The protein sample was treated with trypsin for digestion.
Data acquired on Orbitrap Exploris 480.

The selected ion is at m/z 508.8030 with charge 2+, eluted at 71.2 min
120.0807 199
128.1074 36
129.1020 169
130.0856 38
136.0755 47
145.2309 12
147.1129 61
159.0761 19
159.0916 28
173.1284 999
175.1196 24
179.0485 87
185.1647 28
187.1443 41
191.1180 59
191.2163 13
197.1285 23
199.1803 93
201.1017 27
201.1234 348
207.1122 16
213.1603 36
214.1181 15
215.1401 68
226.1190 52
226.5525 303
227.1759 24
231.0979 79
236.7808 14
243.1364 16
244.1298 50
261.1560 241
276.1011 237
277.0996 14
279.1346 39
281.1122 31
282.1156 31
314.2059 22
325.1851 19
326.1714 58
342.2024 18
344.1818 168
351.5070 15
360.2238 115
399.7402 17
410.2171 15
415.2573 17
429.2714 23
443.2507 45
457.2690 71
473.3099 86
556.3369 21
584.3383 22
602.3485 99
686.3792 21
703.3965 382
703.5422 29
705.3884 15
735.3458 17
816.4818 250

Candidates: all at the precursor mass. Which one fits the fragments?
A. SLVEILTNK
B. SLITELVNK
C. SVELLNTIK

B, which is SLITELVNK.

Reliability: 99%
What each peak is:
  173.1284 a(2)
  703.3965 y(6)
  201.1234 b(2)
  816.4818 y(7)
  261.1560 y(2)
  129.1020 y(1)-H2O
  344.1818 int(ITE)
  360.2238 y(3)
  602.3485 y(5)
  199.1803 int(LI-CO)
  473.3099 y(4)
  231.0979 int(TE)
  457.2690 int(LITE)
  215.1401 int(IT)
  147.1129 y(1)
  326.1714 int(ITE-H2O)
  244.1298 y(2)-NH3
  443.2507 int(TELV)
  187.1443 int(IT-CO)
  130.0856 y(1)-NH3
  213.1603 int(LV)
  185.1647 int(LV-CO)
  227.1759 int(LI)
  197.1285 int(IT-H2O)
  584.3383 y(5)-H2O
  314.2059 b(3)
  686.3792 y(6)-NH3
  342.2024 int(ELV)
  415.2573 b(4)
  399.7402 y(7)-H2O^2
  214.1181 int(VN)